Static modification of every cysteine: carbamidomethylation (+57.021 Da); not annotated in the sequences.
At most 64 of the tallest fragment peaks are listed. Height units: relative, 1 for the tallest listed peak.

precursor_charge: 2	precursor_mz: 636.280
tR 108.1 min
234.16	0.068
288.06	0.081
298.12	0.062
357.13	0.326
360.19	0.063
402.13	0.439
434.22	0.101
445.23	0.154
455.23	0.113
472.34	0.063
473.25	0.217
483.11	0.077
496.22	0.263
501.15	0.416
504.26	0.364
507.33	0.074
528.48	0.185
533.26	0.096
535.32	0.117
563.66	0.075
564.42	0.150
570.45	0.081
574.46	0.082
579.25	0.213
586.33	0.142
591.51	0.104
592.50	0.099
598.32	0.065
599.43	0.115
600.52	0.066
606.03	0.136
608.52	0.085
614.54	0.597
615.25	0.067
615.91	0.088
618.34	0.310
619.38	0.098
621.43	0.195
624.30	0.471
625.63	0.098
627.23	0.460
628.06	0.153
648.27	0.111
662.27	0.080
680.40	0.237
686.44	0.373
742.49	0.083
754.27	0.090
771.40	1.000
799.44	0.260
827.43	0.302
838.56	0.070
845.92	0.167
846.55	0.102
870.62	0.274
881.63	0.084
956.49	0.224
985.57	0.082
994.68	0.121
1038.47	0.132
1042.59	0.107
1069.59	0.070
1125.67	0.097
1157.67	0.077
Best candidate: [Carbamyl]-ADGDVFQDFSK - 90%
Theoretical neutral mass: 1270.5466 Da | Intensity explained: 36% | Bonds covered: 8 of 10 | Species: Bacillus subtilis | Residues whose order the peaks leave open: D8-F9, S10-K11
Peak assignments: 234.16 y2, 402.13 b4, 473.25 a5, 483.11 b5-18, 496.22 y4, 501.15 b5, 579.25 y10^2+, 624.30 y5, 627.23 precursor-18^2+, 648.27 b6, 771.40 y6, 985.57 y8, 1038.47 b9, 1042.59 y9, 1157.67 y10

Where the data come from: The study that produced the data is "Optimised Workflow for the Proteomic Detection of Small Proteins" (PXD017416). The biological material was derived from Bacillus subtilis subsp. subtilis str. 168. Proteins were digested with trypsin. How were the ions fragmented? By CID. Fragments were measured at unit resolution, so match them within 0.5 m/z.